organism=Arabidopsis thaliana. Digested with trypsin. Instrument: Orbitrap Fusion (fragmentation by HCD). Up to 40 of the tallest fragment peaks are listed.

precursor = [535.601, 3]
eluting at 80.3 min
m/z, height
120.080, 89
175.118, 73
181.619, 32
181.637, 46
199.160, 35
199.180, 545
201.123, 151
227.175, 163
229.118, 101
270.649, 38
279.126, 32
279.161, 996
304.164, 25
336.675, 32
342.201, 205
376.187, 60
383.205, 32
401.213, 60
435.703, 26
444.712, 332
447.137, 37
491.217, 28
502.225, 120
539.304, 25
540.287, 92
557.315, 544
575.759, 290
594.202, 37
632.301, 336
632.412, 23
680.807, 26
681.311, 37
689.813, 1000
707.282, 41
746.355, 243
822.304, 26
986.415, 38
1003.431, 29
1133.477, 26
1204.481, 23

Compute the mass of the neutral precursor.
1603.781 Da [(m/z − 1.00728) × 3].

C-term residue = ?
Arginine, symbol R.

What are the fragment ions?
{"175.118": "y1 +R", "304.164": "y2 +E", "557.315": "y4 +PR", "279.161": "y4^2", "336.675": "y5^2 +D", "444.712": "y7^2 +SE", "502.225": "y8^2 +D", "575.759": "y9^2 +F", "632.301": "y10^2 +L", "689.813": "y11^2 +D", "746.355": "y12^2 +L", "227.175": "b2 +LL", "342.201": "b3 +D", "539.304": "y4-18", "540.287": "y4-17", "270.649": "y4-17^2", "435.703": "y7-18^2", "986.415": "y8-17", "1133.477": "y9-17", "680.807": "y11-18^2", "199.180": "a2", "201.123": "internal LD-28", "229.118": "internal LD", "376.187": "internal DLF", "383.205": "internal PRE", "447.137": "internal DSED", "491.217": "internal DLFD", "120.080": "Imm-F", "681.311": "y11-18^2+i"}

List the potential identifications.
1) LLDLFDSEDPRER 99%

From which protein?
Serine/threonine protein phosphatase 2A 57 kDa regulatory subunit B' kappa isoform (B'KAPPA, Q93YV6), residues 208 to 220; number of other genes with the same peptide: 18.

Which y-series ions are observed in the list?
y1, y2, y4, y5, y7, y8, y9, y10, y11 and y12.